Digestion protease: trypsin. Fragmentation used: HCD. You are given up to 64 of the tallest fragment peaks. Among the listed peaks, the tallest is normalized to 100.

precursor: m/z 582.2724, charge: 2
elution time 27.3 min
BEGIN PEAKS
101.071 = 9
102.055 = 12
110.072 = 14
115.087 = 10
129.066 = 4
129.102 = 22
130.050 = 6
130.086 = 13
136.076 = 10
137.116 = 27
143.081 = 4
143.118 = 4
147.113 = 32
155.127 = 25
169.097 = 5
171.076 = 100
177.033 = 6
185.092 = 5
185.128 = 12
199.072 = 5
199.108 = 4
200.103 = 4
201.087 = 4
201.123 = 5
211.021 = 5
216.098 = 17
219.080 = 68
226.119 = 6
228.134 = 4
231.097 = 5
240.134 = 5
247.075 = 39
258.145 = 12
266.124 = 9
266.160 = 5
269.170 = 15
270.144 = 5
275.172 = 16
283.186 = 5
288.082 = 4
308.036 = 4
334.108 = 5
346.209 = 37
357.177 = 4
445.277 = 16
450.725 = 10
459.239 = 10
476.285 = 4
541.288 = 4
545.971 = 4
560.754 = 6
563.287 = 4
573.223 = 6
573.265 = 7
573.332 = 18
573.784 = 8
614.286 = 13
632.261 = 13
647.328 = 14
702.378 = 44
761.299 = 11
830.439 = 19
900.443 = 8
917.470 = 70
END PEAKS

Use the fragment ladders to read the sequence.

Taking the precursor at m/z 582.2724 with its charge of 2+, we get a neutral mass of 1162.530 Da.

y series read C-terminus first; origin at water plus a proton (19.018):
y1 147.113: +128.095 = K
y2 275.172: +128.059 = Q
y3 346.209: +71.037 = A
y4 445.277: +99.068 = V
y5 573.332: +128.055 = Q
y6 702.378: +129.046 = E
y7 830.439: +128.061 = Q
y8 917.470: +87.031 = S
End of the y ladder to MH+: 246.07 = perhaps D + M (order unknown)

From the N-terminus, the b series, with one proton (1.007) as its origin:
b2 247.075: +246.068 = perhaps D + M (order unknown)
b3 334.108: +87.033 = S

Result: [246.068]SQEQVAQK, incomplete where a mass is shown.

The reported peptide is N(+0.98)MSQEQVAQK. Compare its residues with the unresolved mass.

246.068: N(+0.98)M, 246.067 by calculation
Calculated mass 1162.529 Da; observed 1162.530 Da.

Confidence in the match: 99%
Ion assignments: imm Q = 101.071, imm E = 102.055, y1-H2O = 129.102, y1-NH3 = 130.086, y1 = 147.113, int. AQ = 200.103, int. SQ = 216.098, a2 = 219.080, int. QV = 228.134, b2 = 247.075, y2-NH3 = 258.145, y2 = 275.172, b3 = 334.108, y3 = 346.209, int. EQV = 357.177, y4 = 445.277, y8-NH3(2+) = 450.725, y8(2+) = 459.239, p-H2O(2+) = 573.265, y5 = 573.332, y6 = 702.378, y7 = 830.439, y8-NH3 = 900.443, y8 = 917.470